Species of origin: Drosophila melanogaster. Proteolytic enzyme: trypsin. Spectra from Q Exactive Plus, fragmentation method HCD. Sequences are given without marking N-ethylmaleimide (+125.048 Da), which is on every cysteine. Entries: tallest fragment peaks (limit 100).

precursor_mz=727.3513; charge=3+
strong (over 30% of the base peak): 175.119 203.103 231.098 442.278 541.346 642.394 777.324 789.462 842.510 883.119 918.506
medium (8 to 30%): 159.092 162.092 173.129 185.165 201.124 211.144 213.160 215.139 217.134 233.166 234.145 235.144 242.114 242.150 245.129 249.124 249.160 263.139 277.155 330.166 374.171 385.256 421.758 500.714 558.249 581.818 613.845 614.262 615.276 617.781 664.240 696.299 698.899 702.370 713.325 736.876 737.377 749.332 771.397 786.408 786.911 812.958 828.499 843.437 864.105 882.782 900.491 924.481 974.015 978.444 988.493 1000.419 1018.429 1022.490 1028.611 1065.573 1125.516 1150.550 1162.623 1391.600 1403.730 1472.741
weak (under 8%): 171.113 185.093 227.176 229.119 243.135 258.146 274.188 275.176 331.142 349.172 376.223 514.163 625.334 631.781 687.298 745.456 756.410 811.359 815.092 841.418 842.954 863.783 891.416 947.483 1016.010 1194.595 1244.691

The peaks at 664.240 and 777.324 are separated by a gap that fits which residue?
Subtraction gives 113.084, which matches the residue mass of leucine or isoleucine (L/I) (113.084).

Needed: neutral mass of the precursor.
By the relation M = (m/z − 1.00728) × 3, M is 2179.032 Da.

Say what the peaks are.
  442.28 y4
  789.46 y7
  642.39 y6
  777.32 b6
  541.35 y5
  918.51 y8
  175.12 y1
  1018.43 b9
  217.13 internal-PF-28
  385.26 y3
  1065.57 y9
  581.82 y10^2
  374.17 internal-PFQ[Deamidated]
  245.13 internal-PF
  664.24 b5
  1000.42 b9-18
  749.33 a6
  242.11 internal-PGS
  713.33 b6-64
  702.37 y13^2
  173.13 internal-TV-28
  1162.62 y10
  900.49 y8-18
  1391.60 b12
  558.25 b10^2
  615.28 internal-PGSPFQ[Deamidated]
  249.12 internal-FT
  201.12 internal-TV
  696.30 b12^2
  1403.73 y13
  500.71 b9-18^2
  211.14 internal-IP
  631.78 b11^2
  258.15 internal-TVG
  185.09 internal-SP
  811.36 b14-18^2
  687.30 b12-18^2
  625.33 y11^2

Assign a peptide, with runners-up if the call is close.
YSEM[Oxidation]HIPGSPFQ[Deamidated]FTVGPLR
Chance of being right: 95%
Also possible: n/a

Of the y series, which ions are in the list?
y1, y3, y4, y5, y6, y7, y8, y9, y10, y11 and y13.

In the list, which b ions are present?
b5, b6, b9, b10, b11 and b12.